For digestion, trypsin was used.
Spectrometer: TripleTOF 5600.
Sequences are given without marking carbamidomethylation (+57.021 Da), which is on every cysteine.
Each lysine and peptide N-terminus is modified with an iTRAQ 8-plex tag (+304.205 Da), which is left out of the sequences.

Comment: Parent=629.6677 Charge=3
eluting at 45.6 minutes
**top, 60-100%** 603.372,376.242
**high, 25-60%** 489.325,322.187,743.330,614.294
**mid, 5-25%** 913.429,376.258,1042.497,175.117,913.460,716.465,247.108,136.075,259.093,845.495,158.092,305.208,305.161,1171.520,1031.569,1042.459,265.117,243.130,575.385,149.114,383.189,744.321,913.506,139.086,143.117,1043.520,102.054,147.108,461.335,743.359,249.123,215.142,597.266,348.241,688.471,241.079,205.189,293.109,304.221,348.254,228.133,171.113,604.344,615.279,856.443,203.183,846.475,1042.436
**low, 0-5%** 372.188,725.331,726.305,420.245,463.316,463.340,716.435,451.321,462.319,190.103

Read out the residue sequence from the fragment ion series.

Precursor: m/z 629.6677; charge: 3+; neutral mass: 1885.981 Da.

y series, reading in from the C-terminus, initial value water plus a proton (19.018):
y1 175.117: +156.099 = R
y2 322.187: +147.070 = F
y4 614.294: +292.107 = tentatively E + Y, order unknown
y5 743.330: +129.036 = E
y7 913.429: +170.099 = tentatively A + V, or G + L/I, order unknown
y9 1171.520: +258.091 = perhaps E + E
Last y -> MH+ (whole peptide): 715.47 = an unassigned stretch

Beginning at a proton (1.007), read the b ions from the N-terminus:
b1 376.242: +375.235 = A with the terminal +304.21
b2 489.325: +113.083 = L/I
b3 603.372: +114.047 = N
b4 716.465: +113.093 = L/I
b5 845.495: +129.030 = E
b? 1031.569: +186.074 = tentatively W, or A + D, or E + G, order unknown

Given the precursor mass, the b ion at 845.495 and the y ion at 913.429 break bonds that are 129.07 apart: E
Given the precursor mass, the b ion at 1031.569 and the y ion at 913.429 break bonds that are 57.00 apart: G
Given the precursor mass, the b ion at 1031.569 and the y ion at 743.330 break bonds that are 113.10 apart: L/I

Reading, N- to C-terminus: ALNLEEGLE<gap 292.107>FR (unresolved stretches are given as masses). Mass does not tell L from I, so L stands for either.

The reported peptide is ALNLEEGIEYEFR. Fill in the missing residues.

292.107: YE, 292.106 by calculation
Its calculated mass is 1885.973 Da, and the precursor gives 1885.981.

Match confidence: 0.99
Identified fragments: 175.12 y1 +R | 322.19 y2 +F | 614.29 y4 +YE | 743.33 y5 +E | 913.43 y7 +GI | 1042.50 y8 +E | 1171.52 y9 +E | 376.24 b1 +A | 489.33 b2 +L | 603.37 b3 +N | 716.47 b4 +L | 845.50 b5 +E | 1031.57 b7 +EG | 158.09 y1-17 | 305.16 y2-17 | 597.27 y4-17 | 725.33 y5-18 | 726.31 y5-17 | 348.25 a1 | 461.34 a2 | 575.39 a3 | 143.12 internal-GI-28 | 171.11 internal-GI | 228.13 internal-LN | 241.08 internal-EE-18 | 243.13 internal-LE | 259.09 internal-EE | 265.12 internal-EY-28 | 293.11 internal-EY | 102.05 imm E | 136.08 imm Y | 305.21 intact tag